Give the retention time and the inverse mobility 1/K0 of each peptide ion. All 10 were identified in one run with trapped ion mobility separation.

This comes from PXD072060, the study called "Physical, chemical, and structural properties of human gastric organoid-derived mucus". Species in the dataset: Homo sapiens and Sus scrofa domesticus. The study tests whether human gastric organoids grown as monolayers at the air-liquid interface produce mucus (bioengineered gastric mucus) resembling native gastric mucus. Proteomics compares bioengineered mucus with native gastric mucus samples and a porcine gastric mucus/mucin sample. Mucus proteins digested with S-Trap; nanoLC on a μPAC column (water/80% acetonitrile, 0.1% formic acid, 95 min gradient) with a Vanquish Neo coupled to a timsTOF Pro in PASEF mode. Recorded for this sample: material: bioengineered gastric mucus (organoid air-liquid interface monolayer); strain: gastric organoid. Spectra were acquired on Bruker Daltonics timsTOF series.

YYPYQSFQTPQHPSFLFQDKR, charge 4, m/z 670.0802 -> 1/K0 0.886, RT 47.8 min
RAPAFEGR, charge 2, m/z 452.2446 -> 1/K0 0.766, RT 7.7 min
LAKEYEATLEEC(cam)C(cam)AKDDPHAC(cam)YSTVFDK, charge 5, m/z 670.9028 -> 1/K0 0.883, RT 39.1 min
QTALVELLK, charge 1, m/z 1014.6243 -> 1/K0 1.259, RT 39.0 min
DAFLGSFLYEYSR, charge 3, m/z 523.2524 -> 1/K0 0.785, RT 57.5 min
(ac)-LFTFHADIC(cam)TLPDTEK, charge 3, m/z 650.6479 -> 1/K0 0.824, RT 56.1 min
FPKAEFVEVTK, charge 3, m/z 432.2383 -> 1/K0 0.768, RT 30.4 min
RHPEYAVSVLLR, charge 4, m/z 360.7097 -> 1/K0 0.701, RT 32.3 min
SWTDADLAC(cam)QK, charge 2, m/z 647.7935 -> 1/K0 0.899, RT 23.7 min
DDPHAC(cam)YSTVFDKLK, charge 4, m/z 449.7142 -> 1/K0 0.735, RT 35.4 min